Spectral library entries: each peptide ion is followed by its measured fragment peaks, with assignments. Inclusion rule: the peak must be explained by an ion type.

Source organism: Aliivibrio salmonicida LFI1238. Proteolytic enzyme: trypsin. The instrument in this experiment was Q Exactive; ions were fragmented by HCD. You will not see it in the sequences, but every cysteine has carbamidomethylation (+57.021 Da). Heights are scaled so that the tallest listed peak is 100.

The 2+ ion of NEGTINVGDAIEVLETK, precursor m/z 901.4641
129.1024(14)[y1-H2O] 147.1129(11)[y1] 216.0979(31)[a2] 226.0822(28)[b2-H2O] 227.0663(11)[b2-NH3] 228.1344(16)[IN internal] 244.0929(100)[b2] 248.1605(34)[y2] 301.1144(24)[b3] 343.1615(14)[VGDA internal]
359.1926(21)[y3-H2O] 377.2032(14)[y3] 384.1514(65)[b4-H2O] 402.1618(41)[b4] 490.2876(36)[y4] 497.2357(19)[b5-H2O] 589.3560(23)[y5] 718.3981(21)[y6] 831.4812(12)[y7] 1074.5686(97)[y10]
1173.6364(23)[y11] 1287.6804(45)[y12] 1400.7665(12)[y13]
Assignment confidence: almost certain

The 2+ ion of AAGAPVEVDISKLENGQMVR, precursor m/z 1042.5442
143.0814(20)[b2] 169.0970(17)[AP internal] 169.1334(56)[PV-CO internal] 175.1189(36)[y1] 197.1284(49)[PV internal] 200.1028(100)[b3] 201.1230(9)[IS internal] 226.1184(20)[GAP internal] 229.1181(10)[VE internal] 243.1449(41)[a4]
271.1399(30)[b4] 325.1868(19)[GAPV internal] 326.1707(84)[PVE internal] 368.1928(13)[b5] 425.2388(26)[PVEV internal] 439.2662(9)[a6] 467.2609(11)[b6] 540.2662(58)[PVEVD internal] 590.3078(20)[y5] 596.3036(17)[b7]
695.3677(12)[b8] 704.3500(39)[y6] 809.4147(13)[y14++] 833.3923(40)[y7] 898.9695(12)[y16-NH3++] 907.4769(83)[y16++] 946.4765(56)[y8] 971.5051(9)[y18++] 1074.5719(38)[y9] 1161.6041(91)[y10]
1274.6886(53)[y11] 1389.7167(86)[y12] 1488.7836(48)[y13] 1617.8263(37)[y14] 1716.8961(13)[y15] 1813.9479(48)[y16]
Assignment confidence: almost certain

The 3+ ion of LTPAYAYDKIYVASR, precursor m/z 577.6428
136.0756(97)[immonium Y] 141.1021(53)[PA-CO internal] 169.0970(70)[PA internal] 175.1189(33)[y1] 187.1440(65)[a2] 207.1127(28)[AY-CO internal] 215.1389(36)[b2] 235.1076(28)[AY internal] 332.1602(38)[PAY internal] 333.1877(29)[y3]
403.1973(26)[PAYA internal] 432.2560(34)[y4] 506.2641(12)[y13+++] 557.7992(13)[y9++] 593.3165(24)[y10++] 595.3195(100)[y5] 674.8480(37)[y11++] 681.2872(16)[PAYAYD internal] 708.4027(43)[y6] 710.3657(30)[y12++]
758.8921(42)[y13++] 836.4984(25)[y7] 951.5255(30)[y8] 1114.5895(28)[y9] 1185.6266(21)[y10] 1348.6880(11)[y11]
Assignment confidence: almost certain